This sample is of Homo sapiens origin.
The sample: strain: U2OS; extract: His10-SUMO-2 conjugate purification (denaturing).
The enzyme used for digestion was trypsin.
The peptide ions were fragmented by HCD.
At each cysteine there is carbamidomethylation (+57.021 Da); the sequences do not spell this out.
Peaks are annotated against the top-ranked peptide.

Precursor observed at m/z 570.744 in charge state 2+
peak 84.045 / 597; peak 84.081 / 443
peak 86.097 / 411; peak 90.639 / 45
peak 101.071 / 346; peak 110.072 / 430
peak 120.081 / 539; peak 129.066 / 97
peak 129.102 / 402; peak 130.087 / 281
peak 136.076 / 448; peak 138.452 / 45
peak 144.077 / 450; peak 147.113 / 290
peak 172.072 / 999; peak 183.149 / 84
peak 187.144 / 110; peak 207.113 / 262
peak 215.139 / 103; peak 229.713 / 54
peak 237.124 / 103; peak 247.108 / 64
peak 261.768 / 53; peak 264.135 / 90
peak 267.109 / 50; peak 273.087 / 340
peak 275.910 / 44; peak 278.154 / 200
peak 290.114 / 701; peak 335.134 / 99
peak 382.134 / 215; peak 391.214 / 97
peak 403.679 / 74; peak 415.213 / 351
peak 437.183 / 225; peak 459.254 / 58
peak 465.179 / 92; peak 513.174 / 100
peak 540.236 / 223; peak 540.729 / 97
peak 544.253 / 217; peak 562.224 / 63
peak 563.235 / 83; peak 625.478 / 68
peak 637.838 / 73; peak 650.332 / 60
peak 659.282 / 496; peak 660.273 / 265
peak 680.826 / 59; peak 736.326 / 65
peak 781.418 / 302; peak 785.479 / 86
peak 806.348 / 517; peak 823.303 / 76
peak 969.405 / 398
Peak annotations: 147.113 [y1 +K], 278.154 [y2 +M], 415.213 [y3 +H], 544.253 [y4 +E], 659.282 [y5 +D], 806.348 [y6 +F], 403.679 [y6^2+], 969.405 [y7 +Y], 172.072 [b1 +(carb)-Q], 335.134 [b2 +Y], 129.102 [y1-H2O], 130.087 [y1-NH3], 465.179 [b3-NH3], 144.077 [a1], 562.224 [p-NH3^2+], 267.109 [EH internal], 382.134 [DEH internal], 513.174 [DEHM internal], 84.045 [Imm-E-H2O], 84.081 [Imm-K-NH3], 101.071 [Imm-Q], 110.072 [Imm-H], 120.081 [Imm-F], 136.076 [Imm-Y]
Top candidate: (carb)-QYFDEHMK [confident]
Modifications: carbamylation on the N-terminus | Elemental formula: C50H69N13O16S | Calculated mass: 1139.4706 Da | Bonds covered: 7 of 7